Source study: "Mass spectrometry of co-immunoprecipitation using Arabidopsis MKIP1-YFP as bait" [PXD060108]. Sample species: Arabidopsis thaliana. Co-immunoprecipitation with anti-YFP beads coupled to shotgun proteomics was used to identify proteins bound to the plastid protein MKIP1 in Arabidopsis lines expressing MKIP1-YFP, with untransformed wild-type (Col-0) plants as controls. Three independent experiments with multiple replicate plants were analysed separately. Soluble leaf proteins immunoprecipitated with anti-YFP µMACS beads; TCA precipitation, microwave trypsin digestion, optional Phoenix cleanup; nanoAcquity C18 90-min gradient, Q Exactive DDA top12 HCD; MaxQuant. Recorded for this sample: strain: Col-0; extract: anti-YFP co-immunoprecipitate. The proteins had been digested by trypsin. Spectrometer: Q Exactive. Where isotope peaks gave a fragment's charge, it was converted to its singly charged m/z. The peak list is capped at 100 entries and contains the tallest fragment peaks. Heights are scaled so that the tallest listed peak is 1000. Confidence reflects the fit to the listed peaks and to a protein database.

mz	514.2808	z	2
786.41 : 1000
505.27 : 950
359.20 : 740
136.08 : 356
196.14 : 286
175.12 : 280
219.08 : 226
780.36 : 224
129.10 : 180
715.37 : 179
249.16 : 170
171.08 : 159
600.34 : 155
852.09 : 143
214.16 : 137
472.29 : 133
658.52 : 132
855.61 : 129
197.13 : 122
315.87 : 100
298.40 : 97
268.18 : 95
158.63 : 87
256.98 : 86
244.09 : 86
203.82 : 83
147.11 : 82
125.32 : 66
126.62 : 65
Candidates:
- QIADQIPSR (confident)
Modified residues: none
Formula: C43H74N14O15
Theoretical neutral mass: 1026.5458 Da
Precursor error: +1.2 ppm
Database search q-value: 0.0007
Observed mass: 1026.547 Da
Order not shown by the fragments: Q1-I2, P7-S8
Ions assigned: y1 175.12 | a2 214.16 | int DQ 244.09 | y3 359.20 | y4 472.29 | p-H2O++ 505.27 | y5 600.34 | y6 715.37 | y7 786.41